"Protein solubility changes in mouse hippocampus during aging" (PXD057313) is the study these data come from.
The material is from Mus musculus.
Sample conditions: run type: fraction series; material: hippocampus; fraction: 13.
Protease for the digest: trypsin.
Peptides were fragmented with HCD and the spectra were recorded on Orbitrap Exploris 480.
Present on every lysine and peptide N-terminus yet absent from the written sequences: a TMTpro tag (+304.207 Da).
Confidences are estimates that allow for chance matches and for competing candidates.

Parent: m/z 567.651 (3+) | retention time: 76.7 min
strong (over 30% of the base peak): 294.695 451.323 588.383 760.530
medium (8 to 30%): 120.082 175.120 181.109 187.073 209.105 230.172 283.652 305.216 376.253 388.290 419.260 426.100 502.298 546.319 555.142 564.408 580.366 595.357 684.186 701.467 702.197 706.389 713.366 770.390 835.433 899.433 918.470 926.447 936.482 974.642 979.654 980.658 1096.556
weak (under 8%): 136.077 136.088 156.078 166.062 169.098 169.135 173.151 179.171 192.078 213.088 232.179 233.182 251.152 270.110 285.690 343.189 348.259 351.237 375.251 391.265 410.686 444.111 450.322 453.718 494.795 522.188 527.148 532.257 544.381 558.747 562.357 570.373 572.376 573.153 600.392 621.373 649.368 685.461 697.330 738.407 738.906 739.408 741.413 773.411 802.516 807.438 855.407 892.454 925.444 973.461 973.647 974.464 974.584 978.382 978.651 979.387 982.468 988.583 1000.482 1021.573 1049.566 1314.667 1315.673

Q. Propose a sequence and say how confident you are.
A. NM[+15.9949]FGETLHK
Probability correct: 99%

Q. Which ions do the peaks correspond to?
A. immonium F 120.082; y(2)²⁺ 294.695; cleaved tag 305.216; y(3)²⁺ 351.237; a(1) 391.265; b(1) 419.260; y(1) 451.323; y(6)²⁺ 494.795; b(2)-CH4SO 502.298; precursor-CH4SO³⁺ 546.319; y(2)-H2O 570.373; y(2) 588.383; b(3)-CH4SO 649.368; y(3) 701.467; b(4)-CH4SO 706.389; b(3) 713.366; b(4) 770.390; y(4) 802.516; b(5)-CH4SO 835.433; b(5) 899.433; b(6)-CH4SO 936.482; b(6)-H2O 982.468; y(6) 988.583; b(6) 1000.482; b(7)-CH4SO 1049.566

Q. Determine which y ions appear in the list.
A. y1, y2, y3, y4 and y6.